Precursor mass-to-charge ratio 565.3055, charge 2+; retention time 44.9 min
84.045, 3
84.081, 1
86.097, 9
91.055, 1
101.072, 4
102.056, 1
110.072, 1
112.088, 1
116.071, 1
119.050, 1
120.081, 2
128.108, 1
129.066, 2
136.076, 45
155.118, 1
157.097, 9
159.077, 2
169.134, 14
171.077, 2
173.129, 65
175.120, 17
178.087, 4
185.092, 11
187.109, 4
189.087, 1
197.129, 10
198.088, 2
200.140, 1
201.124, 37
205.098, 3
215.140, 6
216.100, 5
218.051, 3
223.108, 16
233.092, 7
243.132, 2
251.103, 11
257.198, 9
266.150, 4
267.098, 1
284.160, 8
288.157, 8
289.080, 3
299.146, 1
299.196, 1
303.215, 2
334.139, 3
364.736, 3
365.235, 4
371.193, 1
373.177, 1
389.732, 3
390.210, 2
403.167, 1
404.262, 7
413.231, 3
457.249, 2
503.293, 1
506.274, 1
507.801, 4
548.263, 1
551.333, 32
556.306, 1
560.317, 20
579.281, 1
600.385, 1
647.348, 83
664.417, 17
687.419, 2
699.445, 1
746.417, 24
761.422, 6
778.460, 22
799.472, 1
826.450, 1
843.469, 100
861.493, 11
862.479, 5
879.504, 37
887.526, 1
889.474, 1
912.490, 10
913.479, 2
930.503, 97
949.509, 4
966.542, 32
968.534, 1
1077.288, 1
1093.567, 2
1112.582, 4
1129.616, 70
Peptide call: YSTNIFTKR
Posterior probability: 0.99
Monoisotopic mass: 1128.5928 Da; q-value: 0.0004; Source protein: Arylsulfatase B (ARSB, P15848); Taxon: Homo sapiens; Measured neutral mass: 1128.596 Da; Stretches of unproven order: none
Explained peaks: Imm-K-NH3 (84.081) | Imm-L/I (86.097) | Imm-R-NH3 (112.088) | Imm-F (120.081) | Imm-Y (136.076) | y_1 (175.120) | a_2 (223.108) | b_2-H2O (233.092) | b_2 (251.103) | y_2 (303.215) | b_3-H2O (334.139) | y_6^2+ (389.732) | y_3 (404.262) | y_4 (551.333) | p-H2O^2+ (556.306) | b_5 (579.281) | y_5 (664.417) | y_6-NH3 (761.422) | y_6 (778.460) | y_7-H2O (861.493) | y_7-NH3 (862.479) | y_7 (879.504) | y_8-NH3 (949.509) | y_8 (966.542)

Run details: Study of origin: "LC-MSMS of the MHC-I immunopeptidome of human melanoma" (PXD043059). The biological material was derived from Homo sapiens. The analysis was done without digesting the sample with a protease. Spectra from orbitrap.